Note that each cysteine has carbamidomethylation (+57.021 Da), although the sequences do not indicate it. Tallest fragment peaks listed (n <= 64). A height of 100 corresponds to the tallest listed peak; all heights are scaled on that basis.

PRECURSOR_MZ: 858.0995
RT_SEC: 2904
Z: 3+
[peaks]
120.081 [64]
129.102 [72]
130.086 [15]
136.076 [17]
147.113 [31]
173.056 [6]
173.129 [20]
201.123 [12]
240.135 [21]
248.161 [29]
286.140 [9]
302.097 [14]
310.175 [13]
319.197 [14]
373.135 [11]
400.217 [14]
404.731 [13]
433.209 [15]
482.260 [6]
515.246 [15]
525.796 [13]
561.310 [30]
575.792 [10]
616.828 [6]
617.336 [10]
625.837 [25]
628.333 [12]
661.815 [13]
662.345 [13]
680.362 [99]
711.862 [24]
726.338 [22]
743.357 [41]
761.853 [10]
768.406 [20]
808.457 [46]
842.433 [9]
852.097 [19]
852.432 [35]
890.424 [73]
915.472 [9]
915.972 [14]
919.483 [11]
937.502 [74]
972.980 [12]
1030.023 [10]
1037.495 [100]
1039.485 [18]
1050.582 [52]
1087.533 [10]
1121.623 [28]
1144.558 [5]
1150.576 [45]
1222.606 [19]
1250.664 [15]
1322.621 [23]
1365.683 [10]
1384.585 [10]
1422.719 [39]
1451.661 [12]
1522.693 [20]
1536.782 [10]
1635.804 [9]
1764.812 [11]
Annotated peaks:
m/z 147.113: y1 +K
m/z 248.161: y2 +T
m/z 319.197: y3 +A
m/z 482.260: y4 +Y
m/z 680.362: y6 +PT
m/z 808.457: y7 +K
m/z 404.731: y7++
m/z 937.502: y8 +E
m/z 1050.582: y9 +I
m/z 525.796: y9++
m/z 1121.623: y10 +A
m/z 561.310: y10++
m/z 1250.664: y11 +E
m/z 625.837: y11++
m/z 1365.683: y12 +D
m/z 1422.719: y13 +G
m/z 711.862: y13++
m/z 768.406: y14++ +I
m/z 915.472: y16++ +FF
m/z 972.980: y17++ +D
m/z 1144.558: y20++ +DDL
m/z 1222.606: y22++ +GV
m/z 400.217: b4
m/z 515.246: b5 +D
m/z 628.333: b6 +L
m/z 743.357: b7 +D
m/z 890.424: b8 +F
m/z 1037.495: b9 +F
m/z 1150.576: b10 +I
m/z 575.792: b10++
m/z 1322.621: b12 +GD
m/z 661.815: b12++
m/z 1451.661: b13 +E
m/z 726.338: b13++
m/z 1522.693: b14 +A
m/z 761.853: b14++
m/z 1635.804: b15 +I
m/z 1764.812: b16 +E
m/z 129.102: y1-H2O
m/z 130.086: y1-NH3
m/z 662.345: y6-H2O
m/z 919.483: y8-H2O
m/z 616.828: y11-H2O++
m/z 852.097: parent-H2O+++
m/z 852.432: parent-NH3+++
m/z 173.056: int(GD)
m/z 286.140: int(IGD)
m/z 302.097: int(GDE)
m/z 373.135: int(GDEA)
m/z 433.209: int(FIGD)
m/z 120.081: imm. F
m/z 136.076: imm. Y
m/z 915.972: y16++ isotope
Hits:
1) KGVDDLDFFIGDEAIEKPTYATK (confidence 99%)
PTMs: none
Molecular formula: C117H178N26O39
Precursor mass error: +0.9 ppm
Share of listed intensity explained: 91%
Cleavages seen: 20 of 22
Source protein: Actin-related protein 3 (ACTR3, P61158)
Precursor neutral mass: 2571.277 Da
Residues the ladder does not order: G2-V3, P18-T19

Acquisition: Material from Homo sapiens was analysed. The fragments were produced by HCD.